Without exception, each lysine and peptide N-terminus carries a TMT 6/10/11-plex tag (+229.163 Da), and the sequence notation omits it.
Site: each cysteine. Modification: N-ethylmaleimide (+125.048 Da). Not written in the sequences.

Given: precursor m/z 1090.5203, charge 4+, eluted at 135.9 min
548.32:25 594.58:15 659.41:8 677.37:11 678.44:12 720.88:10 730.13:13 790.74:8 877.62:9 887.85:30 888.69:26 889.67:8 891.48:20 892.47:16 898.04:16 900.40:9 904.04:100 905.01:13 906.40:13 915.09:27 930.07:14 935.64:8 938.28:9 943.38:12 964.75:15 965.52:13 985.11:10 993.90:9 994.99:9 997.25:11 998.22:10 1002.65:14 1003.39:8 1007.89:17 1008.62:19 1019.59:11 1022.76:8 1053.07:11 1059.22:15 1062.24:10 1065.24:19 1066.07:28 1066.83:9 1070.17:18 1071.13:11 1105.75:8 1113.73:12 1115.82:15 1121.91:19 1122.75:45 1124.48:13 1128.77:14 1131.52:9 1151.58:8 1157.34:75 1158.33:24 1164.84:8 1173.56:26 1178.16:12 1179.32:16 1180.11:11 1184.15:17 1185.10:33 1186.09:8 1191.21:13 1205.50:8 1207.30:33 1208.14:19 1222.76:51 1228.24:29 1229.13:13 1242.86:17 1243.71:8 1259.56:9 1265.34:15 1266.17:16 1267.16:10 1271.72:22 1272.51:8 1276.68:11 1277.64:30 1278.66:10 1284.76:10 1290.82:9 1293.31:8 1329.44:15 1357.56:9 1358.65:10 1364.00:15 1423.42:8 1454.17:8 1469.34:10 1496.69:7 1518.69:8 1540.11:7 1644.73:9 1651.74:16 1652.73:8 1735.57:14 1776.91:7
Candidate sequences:
1. QAIDDDCNQTGQMTAGLLDWPQGTFASQVTLEGDK with a sodium ion in place of a proton (+21.982 Da); the site is not settled (very likely)
Fragment ions:
y3: 548.32
y4-H2O: 659.41
y4: 677.37
b13(2+): 887.85
y6: 891.48
y15(2+): 904.04
y16(2+): 997.25
b17(2+): 1059.22
b18(2+): 1115.82
y18(2+): 1121.91
b19(2+): 1184.15
y9: 1205.50
y20(2+): 1207.30
y21(2+): 1242.86
y10: 1276.68
y22(2+): 1293.31
b9: 1357.56
y23(2+): 1358.65

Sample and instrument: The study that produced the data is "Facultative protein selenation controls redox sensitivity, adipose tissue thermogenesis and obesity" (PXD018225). organism=Mus musculus. Cleavage enzyme: trypsin. MS/MS on LTQ Orbitrap Velos, fragmentation by CID. Fragment masses are of low resolution, good to about 0.5 m/z.